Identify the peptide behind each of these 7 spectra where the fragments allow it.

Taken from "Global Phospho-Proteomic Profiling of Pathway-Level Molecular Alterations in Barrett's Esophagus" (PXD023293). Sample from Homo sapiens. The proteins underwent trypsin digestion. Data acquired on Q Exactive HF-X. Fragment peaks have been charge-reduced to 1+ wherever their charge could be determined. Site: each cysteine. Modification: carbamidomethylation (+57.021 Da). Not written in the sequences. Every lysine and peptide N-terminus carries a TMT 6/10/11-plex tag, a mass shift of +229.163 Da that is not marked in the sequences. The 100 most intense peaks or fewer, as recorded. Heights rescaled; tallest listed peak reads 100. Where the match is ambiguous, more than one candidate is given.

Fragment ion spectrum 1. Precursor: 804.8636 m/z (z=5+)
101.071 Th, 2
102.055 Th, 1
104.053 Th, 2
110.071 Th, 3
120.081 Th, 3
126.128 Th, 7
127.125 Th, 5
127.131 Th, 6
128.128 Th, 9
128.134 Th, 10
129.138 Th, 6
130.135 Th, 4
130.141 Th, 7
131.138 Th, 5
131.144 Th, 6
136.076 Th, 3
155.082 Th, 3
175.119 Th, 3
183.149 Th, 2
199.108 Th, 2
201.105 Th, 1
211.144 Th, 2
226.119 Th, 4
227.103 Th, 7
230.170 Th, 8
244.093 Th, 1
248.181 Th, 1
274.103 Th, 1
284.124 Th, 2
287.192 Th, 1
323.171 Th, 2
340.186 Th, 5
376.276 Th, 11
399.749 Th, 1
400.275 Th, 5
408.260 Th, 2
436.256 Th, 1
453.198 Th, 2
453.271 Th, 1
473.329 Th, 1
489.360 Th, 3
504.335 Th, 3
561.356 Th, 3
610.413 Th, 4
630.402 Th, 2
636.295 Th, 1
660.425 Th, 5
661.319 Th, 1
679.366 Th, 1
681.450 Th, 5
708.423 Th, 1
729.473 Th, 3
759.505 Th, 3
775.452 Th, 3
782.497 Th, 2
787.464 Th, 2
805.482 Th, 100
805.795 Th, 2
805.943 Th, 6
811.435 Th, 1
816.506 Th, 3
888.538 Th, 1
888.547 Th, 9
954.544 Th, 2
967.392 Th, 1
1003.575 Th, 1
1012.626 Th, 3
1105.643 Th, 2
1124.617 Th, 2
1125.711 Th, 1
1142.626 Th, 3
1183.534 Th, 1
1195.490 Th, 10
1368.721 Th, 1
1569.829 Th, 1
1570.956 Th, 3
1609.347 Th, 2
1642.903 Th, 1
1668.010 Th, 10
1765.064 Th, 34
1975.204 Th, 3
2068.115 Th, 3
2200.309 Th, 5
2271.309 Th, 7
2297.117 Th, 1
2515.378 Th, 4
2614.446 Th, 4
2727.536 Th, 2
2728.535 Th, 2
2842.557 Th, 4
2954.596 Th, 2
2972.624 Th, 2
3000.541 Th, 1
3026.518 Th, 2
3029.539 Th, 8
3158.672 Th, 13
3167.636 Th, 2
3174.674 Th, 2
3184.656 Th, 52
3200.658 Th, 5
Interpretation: GIPLATGDTSPEPELLPGAPLPPPKEVIN[Deamidated]GNIK
Reliability: 0.99
Lower-ranked matches: -
Identified fragments: 102.055 = immonium E | 126.128 = reporter | 127.125 = reporter | 127.131 = reporter | 128.128 = reporter | 128.134 = reporter | 129.138 = reporter | 130.135 = reporter | 130.141 = reporter | 131.138 = reporter | 131.144 = reporter | 226.119 = int PGA | 230.170 = tag ion | 274.103 = int TGD | 287.192 = b1 | 323.171 = int PGAP | 340.186 = int PEL | 376.276 = y1 | 400.275 = b2 | 436.256 = y6-NH3^2 | 453.198 = int PEPE | 453.271 = int PELL | 489.360 = y2 | 610.413 = b4 | 660.425 = y4 | 679.366 = int PEPELL | 681.450 = b5 | 775.452 = y5 | 782.497 = b6 | 888.538 = y6 | 954.544 = b8 | 1124.617 = b10-H2O | 1142.626 = b10 | 1368.721 = b12 | 1570.956 = y10 | 1668.010 = y11 | 1765.064 = y12 | 1975.204 = y14 | 2200.309 = y17

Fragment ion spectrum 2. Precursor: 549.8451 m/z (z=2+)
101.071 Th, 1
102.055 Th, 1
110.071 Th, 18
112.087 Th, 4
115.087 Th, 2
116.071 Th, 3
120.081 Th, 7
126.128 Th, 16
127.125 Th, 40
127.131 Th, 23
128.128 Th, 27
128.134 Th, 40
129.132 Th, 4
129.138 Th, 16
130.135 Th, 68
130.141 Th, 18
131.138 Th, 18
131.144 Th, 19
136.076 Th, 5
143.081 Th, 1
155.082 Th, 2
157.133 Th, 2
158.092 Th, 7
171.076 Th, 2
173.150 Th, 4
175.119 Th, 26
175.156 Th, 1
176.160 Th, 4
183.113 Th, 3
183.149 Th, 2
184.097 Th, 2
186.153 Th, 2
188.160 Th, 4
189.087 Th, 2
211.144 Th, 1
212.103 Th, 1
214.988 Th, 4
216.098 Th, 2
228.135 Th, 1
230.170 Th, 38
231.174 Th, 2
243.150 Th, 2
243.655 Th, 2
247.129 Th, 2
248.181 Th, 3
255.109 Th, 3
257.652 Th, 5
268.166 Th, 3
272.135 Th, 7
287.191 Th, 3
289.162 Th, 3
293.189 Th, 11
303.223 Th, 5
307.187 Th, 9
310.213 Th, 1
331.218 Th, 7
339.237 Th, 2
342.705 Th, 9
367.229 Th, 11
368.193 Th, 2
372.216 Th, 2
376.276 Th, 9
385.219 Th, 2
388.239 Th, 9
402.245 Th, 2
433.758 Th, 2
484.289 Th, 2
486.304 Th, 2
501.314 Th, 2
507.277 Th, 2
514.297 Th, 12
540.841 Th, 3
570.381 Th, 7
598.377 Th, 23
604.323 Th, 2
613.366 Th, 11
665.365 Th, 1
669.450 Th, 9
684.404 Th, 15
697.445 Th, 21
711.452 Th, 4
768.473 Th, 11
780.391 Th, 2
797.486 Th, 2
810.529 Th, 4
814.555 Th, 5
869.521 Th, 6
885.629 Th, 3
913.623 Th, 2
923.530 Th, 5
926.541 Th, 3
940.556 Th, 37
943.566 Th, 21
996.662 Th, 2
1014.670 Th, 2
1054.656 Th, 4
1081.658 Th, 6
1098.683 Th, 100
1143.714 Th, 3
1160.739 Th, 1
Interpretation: GTLPVLNR
Reliability: 0.98
Lower-ranked matches: -
Identified fragments: 112.087 = immonium R-NH3 | 126.128 = reporter | 127.125 = reporter | 127.131 = reporter | 128.128 = reporter | 128.134 = reporter | 129.132 = reporter | 129.138 = reporter | 130.135 = reporter | 130.141 = reporter | 131.138 = reporter | 131.144 = reporter | 158.092 = y1-NH3 | 175.119 = y1 | 230.170 = tag ion | 231.174 = tag ion isotope | 272.135 = y2-NH3 | 287.191 = b1 | 289.162 = y2 | 385.219 = y3-NH3 | 388.239 = b2 | 402.245 = y3 | 484.289 = y4-NH3 | 540.841 = p-H2O^2 | 570.381 = a4 | 598.377 = b4 | 669.450 = a5 | 697.445 = b5 | 711.452 = y6 | 810.529 = b6 | 1098.683 = p

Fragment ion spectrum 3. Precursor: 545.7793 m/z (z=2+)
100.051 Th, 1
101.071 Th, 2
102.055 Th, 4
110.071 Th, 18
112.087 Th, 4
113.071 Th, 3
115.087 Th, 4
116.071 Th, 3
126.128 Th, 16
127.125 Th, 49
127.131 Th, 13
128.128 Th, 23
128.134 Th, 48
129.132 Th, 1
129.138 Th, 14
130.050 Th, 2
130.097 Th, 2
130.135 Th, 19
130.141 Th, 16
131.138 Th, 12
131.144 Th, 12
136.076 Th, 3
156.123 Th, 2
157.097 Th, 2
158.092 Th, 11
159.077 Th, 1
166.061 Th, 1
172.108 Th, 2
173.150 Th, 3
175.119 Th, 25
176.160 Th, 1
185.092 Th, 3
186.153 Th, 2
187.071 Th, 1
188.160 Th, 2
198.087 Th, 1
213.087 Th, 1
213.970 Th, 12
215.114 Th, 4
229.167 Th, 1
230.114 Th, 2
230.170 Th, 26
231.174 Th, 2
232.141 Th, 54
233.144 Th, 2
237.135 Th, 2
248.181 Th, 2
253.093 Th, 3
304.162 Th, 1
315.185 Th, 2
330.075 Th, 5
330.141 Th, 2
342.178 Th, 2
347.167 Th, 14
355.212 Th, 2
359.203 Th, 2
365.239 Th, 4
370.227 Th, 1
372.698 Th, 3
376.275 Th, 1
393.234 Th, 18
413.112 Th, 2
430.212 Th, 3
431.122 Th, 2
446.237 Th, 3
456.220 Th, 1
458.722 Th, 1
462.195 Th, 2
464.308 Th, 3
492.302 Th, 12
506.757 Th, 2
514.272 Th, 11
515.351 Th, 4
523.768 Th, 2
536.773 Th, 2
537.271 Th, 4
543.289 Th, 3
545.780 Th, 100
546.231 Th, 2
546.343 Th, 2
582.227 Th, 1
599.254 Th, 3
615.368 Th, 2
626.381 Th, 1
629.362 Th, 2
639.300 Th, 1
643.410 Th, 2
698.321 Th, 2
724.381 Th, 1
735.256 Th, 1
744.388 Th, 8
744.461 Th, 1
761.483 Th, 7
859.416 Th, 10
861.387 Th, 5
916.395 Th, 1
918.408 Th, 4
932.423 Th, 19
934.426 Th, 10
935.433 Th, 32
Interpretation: YVHDDGR
Reliability: 0.99
Lower-ranked matches: -
Identified fragments: 110.071 = immonium H | 112.087 = immonium R-NH3 | 126.128 = reporter | 127.125 = reporter | 127.131 = reporter | 128.128 = reporter | 128.134 = reporter | 129.132 = reporter | 129.138 = reporter | 130.135 = reporter | 130.141 = reporter | 131.138 = reporter | 131.144 = reporter | 136.076 = immonium Y | 158.092 = y1-NH3 | 175.119 = y1 | 215.114 = y2-NH3 | 230.170 = tag ion | 231.174 = tag ion isotope | 232.141 = y2 | 233.144 = y2 isotope | 237.135 = int VH | 253.093 = int HD | 330.141 = y3-NH3 | 347.167 = y3 | 365.239 = a1 | 372.698 = b4^2 | 393.234 = b1 | 430.212 = b5^2 | 458.722 = b6^2 | 462.195 = y4 | 464.308 = a2 | 492.302 = b2 | 536.773 = p-H2O^2 | 545.780 = p^2 | 582.227 = y5-NH3 | 599.254 = y5 | 629.362 = b3 | 698.321 = y6 | 744.388 = b4 | 859.416 = b5

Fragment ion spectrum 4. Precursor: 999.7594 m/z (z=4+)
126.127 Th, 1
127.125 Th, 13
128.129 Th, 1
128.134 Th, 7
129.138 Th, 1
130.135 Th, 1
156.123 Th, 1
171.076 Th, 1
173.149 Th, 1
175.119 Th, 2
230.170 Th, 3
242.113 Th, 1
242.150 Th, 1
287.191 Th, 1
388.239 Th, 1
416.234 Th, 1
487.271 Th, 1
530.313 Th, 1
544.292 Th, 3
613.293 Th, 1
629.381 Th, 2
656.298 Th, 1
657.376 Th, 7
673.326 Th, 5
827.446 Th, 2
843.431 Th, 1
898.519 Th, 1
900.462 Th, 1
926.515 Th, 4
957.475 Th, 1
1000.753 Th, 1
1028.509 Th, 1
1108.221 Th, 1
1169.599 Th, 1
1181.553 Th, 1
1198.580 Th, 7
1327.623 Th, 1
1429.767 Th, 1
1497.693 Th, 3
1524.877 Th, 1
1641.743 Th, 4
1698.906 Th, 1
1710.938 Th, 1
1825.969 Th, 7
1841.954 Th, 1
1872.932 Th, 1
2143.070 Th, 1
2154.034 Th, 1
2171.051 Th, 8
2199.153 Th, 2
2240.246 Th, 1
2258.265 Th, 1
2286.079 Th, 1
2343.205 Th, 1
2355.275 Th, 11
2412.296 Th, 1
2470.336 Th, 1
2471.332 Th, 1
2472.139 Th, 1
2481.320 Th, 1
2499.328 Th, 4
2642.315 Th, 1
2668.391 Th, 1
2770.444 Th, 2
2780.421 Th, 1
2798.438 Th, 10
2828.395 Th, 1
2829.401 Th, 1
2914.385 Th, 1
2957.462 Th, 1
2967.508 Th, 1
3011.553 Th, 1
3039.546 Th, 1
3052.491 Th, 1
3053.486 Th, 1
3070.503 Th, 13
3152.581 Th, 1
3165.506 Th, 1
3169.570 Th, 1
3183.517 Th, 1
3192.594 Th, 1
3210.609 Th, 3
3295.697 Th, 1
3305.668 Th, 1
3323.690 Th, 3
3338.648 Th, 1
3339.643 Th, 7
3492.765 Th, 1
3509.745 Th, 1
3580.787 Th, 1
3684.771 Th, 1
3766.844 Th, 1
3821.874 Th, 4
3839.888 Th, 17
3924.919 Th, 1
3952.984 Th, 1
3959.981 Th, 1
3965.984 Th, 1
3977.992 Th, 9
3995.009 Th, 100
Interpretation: GEAGIP[Oxidation]GVP[Oxidation]GAKGEDGKDGSP[Oxidation]GEP[Oxidation]GANGLP[Oxidation]GAAGER
Reliability: 0.40
Lower-ranked matches: -
Identified fragments: 126.127 = reporter | 127.125 = reporter | 128.129 = reporter | 128.134 = reporter | 129.138 = reporter | 130.135 = reporter | 171.076 = int P[Oxidation]G | 175.119 = y1 | 230.170 = tag ion | 242.113 = int P[Oxidation]GA | 242.150 = int AGI | 287.191 = b1 | 388.239 = a2 | 416.234 = b2 | 487.271 = b3 | 530.313 = int DGK | 544.292 = b4 | 629.381 = a5 | 656.298 = y7-NH3 | 657.376 = b5 | 673.326 = y7 | 827.446 = b7 | 843.431 = y9 | 898.519 = a8 | 926.515 = b8 | 957.475 = y10 | 1028.509 = y11 | 1181.553 = y13-NH3 | 1198.580 = y13 | 1327.623 = y14 | 1497.693 = y16 | 1524.877 = b12 | 1641.743 = y18 | 1710.938 = b14 | 1825.969 = b15 | 2154.034 = y21-NH3 | 2171.051 = y21 | 2240.246 = b17 | 2286.079 = y22 | 2355.275 = b18 | 2412.296 = b19 | 2471.332 = a20 | 2472.139 = y24 | 2481.320 = b20-H2O | 2499.328 = b20 | 2770.444 = a23 | 2780.421 = b23-H2O | 2798.438 = b23 | 2957.462 = y27 | 3011.553 = a26 | 3039.546 = b26 | 3052.491 = y28-H2O | 3053.486 = y28-H2O isotope | 3070.503 = y28 | 3169.570 = y29 | 3192.594 = b28-H2O | 3210.609 = b28 | 3295.697 = a29 | 3305.668 = b29-H2O | 3323.690 = b29 | 3339.643 = y31 | 3509.745 = y33 | 3580.787 = y34 | 3821.874 = b35

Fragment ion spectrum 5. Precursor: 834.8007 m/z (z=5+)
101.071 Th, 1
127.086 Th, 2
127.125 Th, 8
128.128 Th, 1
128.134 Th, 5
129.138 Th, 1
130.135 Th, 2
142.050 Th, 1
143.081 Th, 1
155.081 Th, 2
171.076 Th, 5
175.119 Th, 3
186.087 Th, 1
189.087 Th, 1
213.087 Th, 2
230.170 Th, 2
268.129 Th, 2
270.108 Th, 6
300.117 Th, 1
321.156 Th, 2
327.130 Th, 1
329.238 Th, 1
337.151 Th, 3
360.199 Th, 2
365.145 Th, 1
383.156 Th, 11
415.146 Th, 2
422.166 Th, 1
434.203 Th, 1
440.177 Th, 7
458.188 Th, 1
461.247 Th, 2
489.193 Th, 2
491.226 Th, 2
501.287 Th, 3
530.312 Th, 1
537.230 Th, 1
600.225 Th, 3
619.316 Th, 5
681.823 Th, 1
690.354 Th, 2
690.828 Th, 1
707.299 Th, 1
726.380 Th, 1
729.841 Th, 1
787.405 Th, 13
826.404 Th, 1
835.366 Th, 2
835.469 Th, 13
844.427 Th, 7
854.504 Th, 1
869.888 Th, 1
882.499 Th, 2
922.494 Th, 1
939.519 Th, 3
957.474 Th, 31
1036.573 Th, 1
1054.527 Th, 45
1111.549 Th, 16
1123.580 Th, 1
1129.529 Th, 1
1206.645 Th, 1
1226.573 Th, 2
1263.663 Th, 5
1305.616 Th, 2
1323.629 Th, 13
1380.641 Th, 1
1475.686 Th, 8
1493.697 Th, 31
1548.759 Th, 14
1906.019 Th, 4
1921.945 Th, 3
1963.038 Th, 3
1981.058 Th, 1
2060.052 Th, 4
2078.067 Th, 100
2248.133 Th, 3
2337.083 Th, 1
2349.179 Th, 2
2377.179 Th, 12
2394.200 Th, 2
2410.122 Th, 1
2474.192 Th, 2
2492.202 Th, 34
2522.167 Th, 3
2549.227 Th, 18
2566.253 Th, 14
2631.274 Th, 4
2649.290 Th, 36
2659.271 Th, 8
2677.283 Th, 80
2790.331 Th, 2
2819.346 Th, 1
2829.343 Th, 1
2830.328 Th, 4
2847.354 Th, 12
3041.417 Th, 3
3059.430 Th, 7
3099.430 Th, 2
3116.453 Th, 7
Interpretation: VGDRGPAGPP[Oxidation]GGP[Oxidation]GDKGDP[Oxidation]GEDGQP[Oxidation]GPDGPP[Oxidation]GPAGTTGQR
Reliability: 0.70
Lower-ranked matches: -
Identified fragments: 101.071 = immonium Q | 127.086 = int GP-CO | 127.125 = reporter | 128.128 = reporter | 128.134 = reporter | 129.138 = reporter | 130.135 = reporter | 143.081 = int P[Oxidation]G-CO | 155.081 = int GP | 171.076 = int P[Oxidation]G | 175.119 = y1 | 186.087 = int GQ | 213.087 = int PD | 230.170 = tag ion | 268.129 = int GPP[Oxidation] | 270.108 = int GPD | 300.117 = int P[Oxidation]GE | 327.130 = int GPDG | 329.238 = b1 | 360.199 = y3 | 383.156 = int P[Oxidation]GPD | 415.146 = int DP[Oxidation]GE | 440.177 = int P[Oxidation]GPDG | 461.247 = y4 | 501.287 = b3 | 530.312 = int GDK | 537.230 = int P[Oxidation]GPDGP | 600.225 = int P[Oxidation]GEDGQ | 619.316 = y6 | 681.823 = y15-H2O^2 | 690.354 = y7 | 690.828 = y15^2 | 787.405 = y8 | 844.427 = y9 | 854.504 = a7 | 882.499 = b7 | 922.494 = b8-NH3 | 939.519 = b8 | 957.474 = y10 | 1036.573 = b9 | 1054.527 = y11 | 1111.549 = y12 | 1206.645 = b11 | 1226.573 = y13 | 1263.663 = b12 | 1305.616 = y14-H2O | 1323.629 = y14 | 1380.641 = y15 | 1475.686 = y16-H2O | 1493.697 = y16 | 1548.759 = b15 | 1906.019 = b16 | 1963.038 = b17 | 2060.052 = b18-H2O | 2078.067 = b18 | 2248.133 = b20 | 2349.179 = a21 | 2377.179 = b21 | 2474.192 = b22-H2O | 2492.202 = b22 | 2549.227 = b23 | 2649.290 = a24 | 2659.271 = b24-H2O | 2677.283 = b24 | 2790.331 = b25 | 2819.346 = a26 | 2829.343 = b26-H2O | 2830.328 = b26-NH3 | 2847.354 = b26 | 3041.417 = b28-H2O | 3059.430 = b28 | 3099.430 = b29-NH3 | 3116.453 = b29

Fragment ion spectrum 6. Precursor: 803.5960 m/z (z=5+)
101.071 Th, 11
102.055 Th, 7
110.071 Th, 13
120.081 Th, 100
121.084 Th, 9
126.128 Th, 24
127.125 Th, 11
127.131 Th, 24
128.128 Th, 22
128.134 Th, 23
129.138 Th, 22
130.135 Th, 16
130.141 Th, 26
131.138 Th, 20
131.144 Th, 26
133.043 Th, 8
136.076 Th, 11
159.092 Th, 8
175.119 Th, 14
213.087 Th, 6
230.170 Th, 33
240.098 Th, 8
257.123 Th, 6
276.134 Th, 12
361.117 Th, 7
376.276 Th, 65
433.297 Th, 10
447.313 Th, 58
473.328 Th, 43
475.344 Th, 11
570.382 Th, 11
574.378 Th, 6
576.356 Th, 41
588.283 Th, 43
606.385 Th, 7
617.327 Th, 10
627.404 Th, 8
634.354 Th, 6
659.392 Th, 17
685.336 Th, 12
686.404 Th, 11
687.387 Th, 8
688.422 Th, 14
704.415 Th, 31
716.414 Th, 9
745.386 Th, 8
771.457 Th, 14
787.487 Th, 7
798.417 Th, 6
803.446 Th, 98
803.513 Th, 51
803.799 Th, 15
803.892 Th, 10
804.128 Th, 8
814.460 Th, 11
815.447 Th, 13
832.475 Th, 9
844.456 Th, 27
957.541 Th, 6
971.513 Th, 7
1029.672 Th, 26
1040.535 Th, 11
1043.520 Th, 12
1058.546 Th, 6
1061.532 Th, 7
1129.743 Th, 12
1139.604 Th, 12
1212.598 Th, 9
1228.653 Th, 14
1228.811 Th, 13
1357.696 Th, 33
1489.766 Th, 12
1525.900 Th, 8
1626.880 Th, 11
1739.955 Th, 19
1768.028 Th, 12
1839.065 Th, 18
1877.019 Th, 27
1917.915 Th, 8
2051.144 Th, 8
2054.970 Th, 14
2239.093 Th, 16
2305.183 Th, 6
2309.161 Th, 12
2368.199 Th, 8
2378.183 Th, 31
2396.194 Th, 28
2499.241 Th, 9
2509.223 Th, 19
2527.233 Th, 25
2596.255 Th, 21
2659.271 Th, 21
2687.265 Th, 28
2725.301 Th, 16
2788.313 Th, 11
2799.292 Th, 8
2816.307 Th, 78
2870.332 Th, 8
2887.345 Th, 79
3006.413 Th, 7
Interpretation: ENDPIEGLDGKIHGNTCSMCEAFFQQEAK at M+1
Reliability: 0.99
Lower-ranked matches: -
Identified fragments: 101.071 = immonium Q | 102.055 = immonium E | 110.071 = immonium H | 120.081 = immonium F | 121.084 = immonium F isotope | 126.128 = reporter | 127.125 = reporter | 127.131 = reporter | 128.128 = reporter | 128.134 = reporter | 129.138 = reporter | 130.135 = reporter | 130.141 = reporter | 131.138 = reporter | 131.144 = reporter | 133.043 = immonium C(cam) | 213.087 = int DP | 230.170 = tag ion | 257.123 = int QQ | 276.134 = int FQ | 361.117 = int CEA | 376.276 = y1 | 447.313 = y2 | 576.356 = y3 | 588.283 = b3 | 685.336 = b4 | 686.404 = y4-H2O | 687.387 = y4-NH3 | 704.415 = y4 | 798.417 = b5 | 814.460 = y5-H2O | 815.447 = y5-NH3 | 832.475 = y5 | 1212.598 = b9 | 1626.880 = b11 | 1739.955 = b12 | 1877.019 = b13 | 2309.161 = b17 | 2368.199 = a18 | 2378.183 = b18-H2O | 2396.194 = b18 | 2499.241 = a19 | 2509.223 = b19-H2O | 2527.233 = b19 | 2659.271 = a20 | 2687.265 = b20 | 2788.313 = a21 | 2799.292 = b21-NH3 | 2816.307 = b21 | 2870.332 = b22-NH3 | 2887.345 = b22

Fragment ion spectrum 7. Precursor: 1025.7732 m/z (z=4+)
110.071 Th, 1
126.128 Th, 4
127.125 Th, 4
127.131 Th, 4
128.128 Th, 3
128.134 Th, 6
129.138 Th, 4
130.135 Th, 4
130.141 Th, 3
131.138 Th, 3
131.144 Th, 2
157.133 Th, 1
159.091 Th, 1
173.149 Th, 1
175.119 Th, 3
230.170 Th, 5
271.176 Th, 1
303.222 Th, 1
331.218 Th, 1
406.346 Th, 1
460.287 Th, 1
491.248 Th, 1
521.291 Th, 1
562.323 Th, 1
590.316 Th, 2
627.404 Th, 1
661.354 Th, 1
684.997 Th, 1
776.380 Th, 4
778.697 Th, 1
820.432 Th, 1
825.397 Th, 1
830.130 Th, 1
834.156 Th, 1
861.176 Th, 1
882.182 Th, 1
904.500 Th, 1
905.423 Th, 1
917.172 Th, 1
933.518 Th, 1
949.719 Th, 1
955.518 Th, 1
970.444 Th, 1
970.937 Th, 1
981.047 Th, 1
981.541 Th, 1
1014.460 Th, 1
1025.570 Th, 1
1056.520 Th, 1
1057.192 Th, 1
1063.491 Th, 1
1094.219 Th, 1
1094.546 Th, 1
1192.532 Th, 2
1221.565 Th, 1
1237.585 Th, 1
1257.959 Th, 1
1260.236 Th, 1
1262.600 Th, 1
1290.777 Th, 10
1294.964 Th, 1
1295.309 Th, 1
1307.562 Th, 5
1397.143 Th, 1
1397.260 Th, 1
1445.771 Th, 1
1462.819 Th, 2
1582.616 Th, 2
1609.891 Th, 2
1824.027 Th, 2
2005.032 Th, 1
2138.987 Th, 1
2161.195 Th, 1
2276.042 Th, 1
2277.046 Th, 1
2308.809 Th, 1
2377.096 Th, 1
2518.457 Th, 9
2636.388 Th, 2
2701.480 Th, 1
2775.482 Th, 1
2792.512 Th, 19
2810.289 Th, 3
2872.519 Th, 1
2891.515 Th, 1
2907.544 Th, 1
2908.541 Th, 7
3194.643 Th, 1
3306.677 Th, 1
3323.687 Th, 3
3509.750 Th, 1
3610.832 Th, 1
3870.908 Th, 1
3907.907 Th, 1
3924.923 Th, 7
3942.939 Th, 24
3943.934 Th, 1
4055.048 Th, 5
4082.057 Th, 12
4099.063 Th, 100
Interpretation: TCVADESAEN[Deamidated]CDKSLHTLFGDKLCTVATLR
Reliability: 0.99
Lower-ranked matches: -
Identified fragments: 110.071 = immonium H | 126.128 = reporter | 127.125 = reporter | 127.131 = reporter | 128.128 = reporter | 128.134 = reporter | 129.138 = reporter | 130.135 = reporter | 130.141 = reporter | 131.138 = reporter | 131.144 = reporter | 175.119 = y1 | 230.170 = tag ion | 271.176 = y2-NH3 | 303.222 = a1 | 331.218 = b1 | 460.287 = y4 | 491.248 = b2 | 562.323 = a3 | 590.316 = b3 | 661.354 = b4 | 776.380 = b5 | 820.432 = y7 | 905.423 = b6 | 933.518 = y8 | 970.444 = b13^2 | 981.047 = y15^2 | 981.541 = y15^2 isotope | 1056.520 = b22^3 | 1063.491 = b8 | 1094.219 = b23^3 | 1094.546 = b23^3 isotope | 1192.532 = b9 | 1237.585 = b18-NH3^2 | 1290.777 = y9 | 1307.562 = b10 | 1397.143 = b21-NH3^2 | 1397.260 = y20^2 | 1462.819 = y11 | 1582.616 = b12 | 1609.891 = y12 | 1824.027 = y14 | 2161.195 = y17 | 2277.046 = b16 | 2518.457 = y18 | 2775.482 = y20-H2O | 2810.289 = b21 | 2891.515 = y21-NH3 | 2908.541 = y21 | 3306.677 = y25-H2O